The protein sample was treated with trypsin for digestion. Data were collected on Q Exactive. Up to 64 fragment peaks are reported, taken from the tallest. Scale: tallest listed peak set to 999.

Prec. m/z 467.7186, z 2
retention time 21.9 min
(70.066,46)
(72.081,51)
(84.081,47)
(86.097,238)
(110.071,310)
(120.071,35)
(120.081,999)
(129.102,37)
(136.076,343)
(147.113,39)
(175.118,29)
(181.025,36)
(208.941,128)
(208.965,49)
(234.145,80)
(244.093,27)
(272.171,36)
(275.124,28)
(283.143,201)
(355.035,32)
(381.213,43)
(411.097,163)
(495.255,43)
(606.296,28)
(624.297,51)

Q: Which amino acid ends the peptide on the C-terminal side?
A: Lysine [K].

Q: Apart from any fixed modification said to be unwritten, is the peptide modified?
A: No.

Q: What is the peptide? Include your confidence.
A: FYENFSK
P(correct): 0.99

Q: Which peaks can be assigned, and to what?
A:
147.113  y1
234.145  y2
381.213  y3
495.255  y4
624.297  y5
129.102  y1-H2O
283.143  a2
244.093  internal EN
84.081  imm(K-NH3)
120.081  imm(F)
136.076  imm(Y)

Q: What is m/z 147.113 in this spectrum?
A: Assignment for m/z 147.113: y1, i.e. the last residue (K), charge 1+.

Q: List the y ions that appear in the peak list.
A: y1, y2, y3, y4 and y5.

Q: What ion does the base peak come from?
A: What appears at m/z 120.081 is imm(F), namely the immonium ion of phenylalanine.

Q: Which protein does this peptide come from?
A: Neprilysin (A0A646QFK0), residues 253 to 259; the same sequence is also encoded elsewhere (other genes: 1).